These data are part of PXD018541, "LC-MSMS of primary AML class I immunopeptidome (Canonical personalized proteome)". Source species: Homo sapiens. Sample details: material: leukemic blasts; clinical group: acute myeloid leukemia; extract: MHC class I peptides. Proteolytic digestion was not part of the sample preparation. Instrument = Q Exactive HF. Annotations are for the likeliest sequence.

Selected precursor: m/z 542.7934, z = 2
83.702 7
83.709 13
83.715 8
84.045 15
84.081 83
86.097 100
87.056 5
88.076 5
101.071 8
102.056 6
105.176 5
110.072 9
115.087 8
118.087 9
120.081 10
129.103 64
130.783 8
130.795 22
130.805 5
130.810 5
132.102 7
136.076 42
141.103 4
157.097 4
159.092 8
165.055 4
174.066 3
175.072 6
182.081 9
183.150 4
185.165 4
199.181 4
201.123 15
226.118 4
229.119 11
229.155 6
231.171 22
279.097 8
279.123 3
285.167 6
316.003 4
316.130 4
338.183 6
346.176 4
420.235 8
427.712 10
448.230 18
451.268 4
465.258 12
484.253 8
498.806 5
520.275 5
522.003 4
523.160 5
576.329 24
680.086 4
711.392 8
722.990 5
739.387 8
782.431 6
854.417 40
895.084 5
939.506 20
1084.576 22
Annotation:
mz,ion
118.087,y(1) +V
231.171,y(2) +L
285.167,b(2) +RQ
448.230,b(3) +Y
576.329,b(4) +K
739.387,b(5) +Y
854.417,b(6) +D
427.712,b(6)²⁺
484.253,b(7)²⁺ +L
420.235,a(3)
711.392,a(5)
1084.576,p
520.275,internal KYDL
84.045,Q-NH3 immonium
84.081,K-NH3 immonium
86.097,L/I immonium
101.071,Q immonium
136.076,Y immonium
Plausible peptides:
1. RQYKYDLV, 99%
Calculated mass: 1083.5713 Da
Bonds covered: 6 of 7
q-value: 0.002
Source protein: GPI-anchor transamidase component GPAA1 (GPAA1, O43292)
Organism: Homo sapiens
Precursor neutral mass: 1083.572 Da